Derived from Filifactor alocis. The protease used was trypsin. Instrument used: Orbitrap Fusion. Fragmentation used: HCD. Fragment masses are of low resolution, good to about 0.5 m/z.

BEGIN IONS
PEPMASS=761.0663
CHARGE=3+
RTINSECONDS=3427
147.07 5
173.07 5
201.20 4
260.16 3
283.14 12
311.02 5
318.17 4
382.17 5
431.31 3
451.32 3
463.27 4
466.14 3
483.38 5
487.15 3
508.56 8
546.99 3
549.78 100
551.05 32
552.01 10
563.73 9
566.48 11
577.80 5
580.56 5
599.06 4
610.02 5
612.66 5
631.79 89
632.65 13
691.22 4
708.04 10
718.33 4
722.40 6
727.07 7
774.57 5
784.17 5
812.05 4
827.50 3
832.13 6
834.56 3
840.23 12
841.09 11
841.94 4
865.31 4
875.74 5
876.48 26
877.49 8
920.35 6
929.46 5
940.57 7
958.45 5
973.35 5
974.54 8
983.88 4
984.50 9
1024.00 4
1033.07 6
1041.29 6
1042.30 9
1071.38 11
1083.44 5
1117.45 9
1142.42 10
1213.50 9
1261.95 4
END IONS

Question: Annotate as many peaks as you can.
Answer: 147.07 = y1+, 318.17 = y3+, 431.31 = y4+, 727.07 = y14++, 812.05 = y16++, 840.23 = y17++, 940.57 = y19++, 984.50 = y20++, 201.20 = b2+, 173.07 = a2+

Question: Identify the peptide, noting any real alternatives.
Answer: VTNSEAGGITQHIGASEVVINGK
Probability correct: 0.99

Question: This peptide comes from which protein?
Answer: Translation initiation factor IF-2 (infB, D6GRX2), residues 287 to 309.